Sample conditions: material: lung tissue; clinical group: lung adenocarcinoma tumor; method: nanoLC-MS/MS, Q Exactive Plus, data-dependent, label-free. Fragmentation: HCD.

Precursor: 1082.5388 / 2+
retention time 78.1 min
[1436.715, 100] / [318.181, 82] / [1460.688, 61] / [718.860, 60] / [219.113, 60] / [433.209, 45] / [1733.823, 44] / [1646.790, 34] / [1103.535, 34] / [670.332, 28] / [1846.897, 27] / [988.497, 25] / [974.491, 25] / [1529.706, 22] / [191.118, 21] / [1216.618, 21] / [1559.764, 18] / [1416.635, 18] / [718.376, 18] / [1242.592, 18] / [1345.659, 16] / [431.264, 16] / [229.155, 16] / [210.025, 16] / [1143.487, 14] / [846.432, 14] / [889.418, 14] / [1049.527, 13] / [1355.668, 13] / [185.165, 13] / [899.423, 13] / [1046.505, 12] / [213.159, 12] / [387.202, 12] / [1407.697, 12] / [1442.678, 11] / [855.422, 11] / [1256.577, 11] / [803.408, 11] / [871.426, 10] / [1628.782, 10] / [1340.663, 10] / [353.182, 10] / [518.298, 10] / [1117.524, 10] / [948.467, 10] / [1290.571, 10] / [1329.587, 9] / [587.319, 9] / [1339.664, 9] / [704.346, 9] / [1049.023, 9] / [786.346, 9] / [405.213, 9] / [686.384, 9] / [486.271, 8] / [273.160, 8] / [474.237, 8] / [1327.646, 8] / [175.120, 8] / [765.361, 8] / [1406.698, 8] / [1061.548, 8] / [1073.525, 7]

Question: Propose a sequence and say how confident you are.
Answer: AFVLSSVDELEQQRDEIVS
Chance of being right: 99%

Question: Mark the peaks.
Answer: internal VL-CO = 185.165; a2 = 191.118; internal VL = 213.159; b2 = 219.113; b3 = 318.181; b4 = 431.264; b5 = 518.298; b6-H2O = 587.319; b7-H2O = 686.384; y6 = 718.376; y7 = 846.432; b9 = 948.467; y8 = 974.491; b10 = 1061.548; y9 = 1103.535; y10 = 1216.618; y11-H2O = 1327.646; y11 = 1345.659; y12-H2O = 1442.678; y12 = 1460.688; y13 = 1559.764; y14-H2O = 1628.782; y14 = 1646.790; y15 = 1733.823; b16 = 1846.897